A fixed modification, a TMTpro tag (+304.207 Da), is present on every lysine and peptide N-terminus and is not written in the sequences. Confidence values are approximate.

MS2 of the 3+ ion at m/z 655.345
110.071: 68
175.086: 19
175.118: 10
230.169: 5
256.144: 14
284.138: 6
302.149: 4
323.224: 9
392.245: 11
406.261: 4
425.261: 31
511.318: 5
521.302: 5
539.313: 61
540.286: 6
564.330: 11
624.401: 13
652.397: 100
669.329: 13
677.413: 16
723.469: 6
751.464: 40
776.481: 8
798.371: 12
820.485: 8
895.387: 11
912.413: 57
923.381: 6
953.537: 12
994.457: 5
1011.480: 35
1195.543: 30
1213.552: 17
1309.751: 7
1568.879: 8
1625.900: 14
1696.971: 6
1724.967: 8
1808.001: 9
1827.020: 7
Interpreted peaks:
imm. H	110.071
y1	175.118
int. VW[+15.9949]	302.149
b1	392.245
y3	425.261
a2	511.318
b2-H2O	521.302
b2	539.313
y4	540.286
a3	624.401
b3	652.397
y5	669.329
a4	723.469
b4	751.464
y6	798.371
y7-NH3	895.387
y7	912.413
b5	953.537
y8-NH3	994.457
y8	1011.480
y9-H2O	1195.543
y9	1213.552
Proposed sequence: SFLVW[+15.9949]VNEEDHLR (very likely, 90%)
Calculated mass: 1963.0124 Da
Explained intensity: 77%
Bond coverage: 11 of 12
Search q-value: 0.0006
From protein: Creatine kinase M-type (Ckm, P07310)
Organism: Mus musculus
Precursor neutral mass: 1963.013 Da
Residues whose order the peaks leave open: H11-L12

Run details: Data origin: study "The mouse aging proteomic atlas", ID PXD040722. The sample was sourced from Mus musculus. enzyme=trypsin. These spectra were measured on Orbitrap Fusion Lumos.